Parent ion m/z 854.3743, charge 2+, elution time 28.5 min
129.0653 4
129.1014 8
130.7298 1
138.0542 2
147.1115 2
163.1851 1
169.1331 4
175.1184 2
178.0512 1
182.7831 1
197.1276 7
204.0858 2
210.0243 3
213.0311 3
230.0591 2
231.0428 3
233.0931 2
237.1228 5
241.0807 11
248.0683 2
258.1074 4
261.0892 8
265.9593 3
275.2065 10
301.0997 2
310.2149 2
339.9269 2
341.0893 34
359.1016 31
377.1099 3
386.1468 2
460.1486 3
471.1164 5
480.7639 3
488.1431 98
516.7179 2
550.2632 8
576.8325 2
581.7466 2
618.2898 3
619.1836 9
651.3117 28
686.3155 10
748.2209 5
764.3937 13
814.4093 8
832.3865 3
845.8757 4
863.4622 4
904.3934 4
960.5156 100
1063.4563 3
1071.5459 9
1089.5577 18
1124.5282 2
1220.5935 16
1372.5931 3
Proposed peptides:
#1 C(pyrocam)SQEMEPVITC(cam)DKK, 0.75
Measured neutral mass: 1706.734 Da
Peaks accounted for: {"129.1014": "y(1)-H2O", "147.1115": "y(1)", "169.1331": "int PV-CO", "197.1276": "int PV", "213.0311": "b(2)-H2O", "231.0428": "b(2)", "233.0931": "int EM-CO", "258.1074": "int QE", "261.0892": "int EM", "275.2065": "y(2)", "341.0893": "b(3)-H2O", "359.1016": "b(3)", "377.1099": "int TC(cam)D", "460.1486": "a(4)", "471.1164": "b(4)-NH3", "480.7639": "y(8)++", "488.1431": "b(4)", "550.2632": "y(4)", "619.1836": "b(5)", "651.3117": "y(5)", "686.3155": "int PVITC(cam)D", "748.2209": "b(6)", "764.3937": "y(6)", "863.4622": "y(7)", "960.5156": "y(8)", "1071.5459": "y(9)-H2O", "1089.5577": "y(9)", "1220.5935": "y(10)"}

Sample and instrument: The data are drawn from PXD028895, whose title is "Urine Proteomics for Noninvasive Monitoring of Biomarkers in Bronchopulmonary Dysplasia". organism=Homo sapiens. Conditions of this sample: material: urine; time: within 72 hours of birth; extract: MStern Blotting tryptic digest. Cleavage enzyme: trypsin. Mass spectrometer: Q Exactive. Fragmentation method: HCD.